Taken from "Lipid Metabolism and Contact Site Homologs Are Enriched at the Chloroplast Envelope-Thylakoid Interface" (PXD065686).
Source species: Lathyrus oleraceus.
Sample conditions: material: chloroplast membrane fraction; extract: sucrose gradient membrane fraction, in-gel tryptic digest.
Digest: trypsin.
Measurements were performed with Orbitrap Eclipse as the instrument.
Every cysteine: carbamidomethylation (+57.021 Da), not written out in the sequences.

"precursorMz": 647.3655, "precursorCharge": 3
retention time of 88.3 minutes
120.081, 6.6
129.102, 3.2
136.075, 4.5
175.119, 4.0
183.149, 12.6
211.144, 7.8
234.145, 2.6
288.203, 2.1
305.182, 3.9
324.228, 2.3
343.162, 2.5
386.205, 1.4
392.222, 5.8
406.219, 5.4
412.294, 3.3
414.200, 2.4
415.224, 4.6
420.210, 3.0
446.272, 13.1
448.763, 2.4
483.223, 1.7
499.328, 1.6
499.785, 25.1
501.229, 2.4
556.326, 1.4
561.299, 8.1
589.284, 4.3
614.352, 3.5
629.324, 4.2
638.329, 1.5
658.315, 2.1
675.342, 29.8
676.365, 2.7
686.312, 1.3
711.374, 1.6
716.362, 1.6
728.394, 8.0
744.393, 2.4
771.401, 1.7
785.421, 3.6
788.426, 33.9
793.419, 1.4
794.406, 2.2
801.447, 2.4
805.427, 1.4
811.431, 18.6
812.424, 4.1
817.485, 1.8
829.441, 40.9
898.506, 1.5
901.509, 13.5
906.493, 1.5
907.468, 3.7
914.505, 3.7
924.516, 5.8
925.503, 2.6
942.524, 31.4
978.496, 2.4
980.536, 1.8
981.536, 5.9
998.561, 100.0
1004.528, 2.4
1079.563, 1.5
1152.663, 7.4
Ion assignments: 175.119 (y1), 288.203 (y2), 446.272 (y4), 561.299 (y5), 675.342 (y6), 788.426 (y7), 901.509 (y8), 998.561 (y9), 499.785 (y9++), 556.326 (y10++), 906.493 (y17++), 412.294 (b4), 499.328 (b5), 614.352 (b6), 728.394 (b7), 829.441 (b8), 415.224 (b8++), 942.524 (b9), 1152.663 (b11), 658.315 (y6-NH3), 771.401 (y7-NH3), 386.205 (y7-NH3++), 981.536 (y9-NH3), 711.374 (b7-NH3), 811.431 (b8-H2O), 406.219 (b8-H2O++), 924.516 (b9-H2O), 925.503 (b9-NH3), 801.447 (a8), 183.149 (internal-LP-CO), 211.144 (internal-LP), 324.228 (internal-LPL), 343.162 (internal-LND)
Candidates:
  KGLLSDNTLPLLNDSALR 99%
Modified residues: none
Molecular formula: C84H146N24O28
Monoisotopic mass: 1939.0738 Da
Bonds covered: 14 of 17
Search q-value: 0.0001
Protein's organism: Pisum sativum
Order not shown by the fragments: G2-L4, S15-A16